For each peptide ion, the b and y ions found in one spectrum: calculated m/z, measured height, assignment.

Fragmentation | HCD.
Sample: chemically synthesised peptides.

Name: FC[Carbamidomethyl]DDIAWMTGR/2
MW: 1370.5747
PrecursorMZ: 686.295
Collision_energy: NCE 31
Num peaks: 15
175.119 6 y1
232.140 9 y2
308.106 33 b2
333.188 19 y3
423.133 12 b3
464.229 38 y4
538.160 30 b4
612.760 3 y10²⁺
650.308 56 y5
721.345 100 y6
834.429 29 y7
908.361 1 b7
949.456 30 y8
1064.483 86 y9
1224.514 14 y10

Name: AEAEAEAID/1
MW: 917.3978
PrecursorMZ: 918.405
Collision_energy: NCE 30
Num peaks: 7
201.087 70 b2
247.129 10 y2
272.124 100 b3
401.167 67 b4
472.204 56 b5
601.246 51 b6
672.284 35 b7

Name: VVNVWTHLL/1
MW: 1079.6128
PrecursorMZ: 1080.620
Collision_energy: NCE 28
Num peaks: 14
199.144 2 b2
245.186 1 y2
313.187 22 b3
382.245 55 y3
412.255 27 b4
483.293 38 y4
598.335 13 b5
669.372 30 y5
699.382 20 b6
768.440 7 y6
836.441 62 b7
882.483 9 y7
949.525 100 b8
981.552 2 y8

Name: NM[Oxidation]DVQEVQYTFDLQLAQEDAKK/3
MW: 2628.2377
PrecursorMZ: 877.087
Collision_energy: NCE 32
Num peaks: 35
147.113 14 y1
262.086 85 b2
275.208 18 y2
346.245 25 y3
377.113 94 b3
461.272 26 y4
476.181 47 b4
572.322 10 y10²⁺
590.314 31 y5
604.240 19 b5
629.836 5 y11²⁺
703.370 10 y12²⁺
718.373 35 y6
733.282 35 b6
753.894 14 y13²⁺
789.410 100 y7
832.351 25 b7
835.425 16 y14²⁺
899.455 14 y15²⁺
902.494 72 y8
948.989 17 y16²⁺
960.409 20 b8
1013.510 41 y17²⁺
1030.553 41 y9
1077.539 13 y18²⁺
1123.472 7 b9
1127.073 7 y19²⁺
1143.637 44 y10
1184.587 9 y20²⁺
1258.664 48 y11
1405.732 37 y12
1486.615 4 b12
1506.780 41 y13
1669.843 21 y14
1797.902 6 y15

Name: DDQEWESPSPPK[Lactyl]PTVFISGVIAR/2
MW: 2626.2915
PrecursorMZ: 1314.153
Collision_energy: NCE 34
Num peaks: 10
175.119 100 y1
246.156 14 y2
488.162 45 b4
602.362 24 y6
777.456 49 y14²⁺
862.515 31 y8
1159.683 72 y11
1456.852 19 y13
1553.905 43 y14
1737.990 38 y16

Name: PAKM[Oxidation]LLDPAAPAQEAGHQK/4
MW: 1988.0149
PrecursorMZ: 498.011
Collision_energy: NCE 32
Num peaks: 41
147.113 15 y1
169.097 74 b2
206.619 1 y3²⁺
235.130 3 y4²⁺
270.648 9 y5²⁺
275.171 17 y2
279.159 7 b5²⁺
297.192 11 b3
322.498 4 y9³⁺
335.701 6 b6²⁺
393.215 54 b7²⁺
399.199 6 y7²⁺
402.207 28 y12³⁺
412.230 18 y3
434.717 6 y8²⁺
441.741 12 b8²⁺
444.228 8 b4
469.252 43 y4
477.260 41 b9²⁺
483.244 81 y9²⁺
512.778 100 b10²⁺
518.762 39 y10²⁺
540.289 65 y5
554.281 12 y11²⁺
557.312 21 b5
561.305 10 b11²⁺
596.823 11 b12²⁺
602.807 47 y12²⁺
607.649 5 y17³⁺
660.321 7 y13²⁺
660.853 6 b13²⁺
669.331 65 y6
785.423 33 b7
797.390 23 y7
868.427 23 y8
882.475 3 b8
953.512 8 b9
965.480 87 y9
1024.550 22 b10
1036.517 16 y10
1107.554 9 y11

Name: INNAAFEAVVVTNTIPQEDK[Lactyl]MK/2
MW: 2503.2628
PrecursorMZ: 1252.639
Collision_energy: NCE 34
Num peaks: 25
147.113 2 y1
228.134 4 b2
278.153 3 y2
342.177 5 b3
413.214 6 b4
478.269 7 y3
484.251 4 b5
593.296 9 y4
631.320 1 b6
722.339 6 y5
760.362 3 b7
831.400 3 b8
850.398 2 y6
930.468 6 b9
947.450 100 y7
1029.536 2 b10
1060.534 8 y8
1161.582 5 y9
1275.625 6 y10
1376.673 14 y11
1475.741 10 y12
1574.809 10 y13
1673.878 4 y14
1744.915 3 y15
1873.958 2 y16

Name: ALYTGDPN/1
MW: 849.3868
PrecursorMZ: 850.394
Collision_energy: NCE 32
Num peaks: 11
133.061 2 y1
185.128 12 b2
230.114 100 y2
345.140 10 y3
348.192 11 b3
402.162 2 y4
449.239 7 b4
503.210 6 y5
506.261 2 b5
621.288 7 b6
666.273 6 y6

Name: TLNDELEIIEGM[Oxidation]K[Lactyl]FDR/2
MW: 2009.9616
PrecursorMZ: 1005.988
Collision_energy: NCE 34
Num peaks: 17
175.119 100 y1
215.139 53 b2
290.146 22 y2
329.182 25 b3
437.214 26 y3
444.209 26 b4
573.251 19 b5
637.330 14 y4
686.336 13 b6
815.378 14 b7
841.387 50 y6
928.462 13 b8
970.430 70 y7
1083.514 79 y8
1196.598 33 y9
1325.641 58 y10
1438.725 31 y11

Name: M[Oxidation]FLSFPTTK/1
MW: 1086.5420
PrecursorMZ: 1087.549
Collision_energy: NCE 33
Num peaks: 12
147.113 1 y1
248.160 13 y2
295.111 17 b2
349.208 5 y3
408.195 28 b3
446.261 100 y4
495.227 6 b4
593.329 19 y5
642.296 2 b5
680.361 14 y6
793.445 6 y7
940.514 3 y8

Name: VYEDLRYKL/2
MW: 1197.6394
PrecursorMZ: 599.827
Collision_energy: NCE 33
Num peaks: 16
132.102 2 y1
260.197 4 y2
263.139 23 b2
392.182 2 b3
423.260 2 y3
468.761 4 y7²⁺
507.209 2 b4
550.293 24 y8²⁺
579.361 10 y4
692.445 56 y5
776.394 6 b6
807.472 40 y6
936.515 100 y7
939.457 2 b7
1067.552 3 b8
1099.578 49 y8

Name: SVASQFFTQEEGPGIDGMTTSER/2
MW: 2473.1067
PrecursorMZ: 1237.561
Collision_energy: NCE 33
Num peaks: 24
175.119 18 y1
187.108 26 b2
258.145 16 b3
304.162 7 y2
345.177 5 b4
391.194 14 y3
473.235 4 b5
492.241 14 y4
593.289 19 y5
620.304 6 b6
724.329 5 y6
767.372 2 b7
781.351 100 y7
868.420 2 b8
896.378 34 y8
1009.462 7 y9
1066.483 8 y10
1163.536 44 y11
1220.558 74 y12
1349.600 30 y13
1478.643 26 y14
1606.701 11 y15
1707.749 24 y16
1854.817 12 y17

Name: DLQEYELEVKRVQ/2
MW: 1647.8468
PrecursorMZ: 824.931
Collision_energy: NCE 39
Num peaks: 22
147.076 14 y1
229.118 81 b2
246.145 31 y2
357.177 61 b3
402.246 47 y3
436.272 6 y7²⁺
486.219 33 b4
500.793 3 y8²⁺
530.341 56 y4
582.325 6 y9²⁺
629.409 81 y5
646.846 3 y10²⁺
649.283 3 b5
702.362 6 b11²⁺
758.452 83 y6
778.325 3 b6
871.536 100 y7
1000.579 83 y8
1163.642 83 y9
1292.684 50 y10
1403.717 8 b11
1420.743 6 y11

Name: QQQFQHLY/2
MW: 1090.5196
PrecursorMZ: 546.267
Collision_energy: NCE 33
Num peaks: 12
182.081 99 y1
257.124 36 b2
295.165 55 y2
385.183 18 b3
399.188 18 b6²⁺
432.224 100 y3
455.730 24 b7²⁺
560.283 30 y4
660.310 9 b5
707.351 53 y5
797.369 12 b6
835.410 22 y6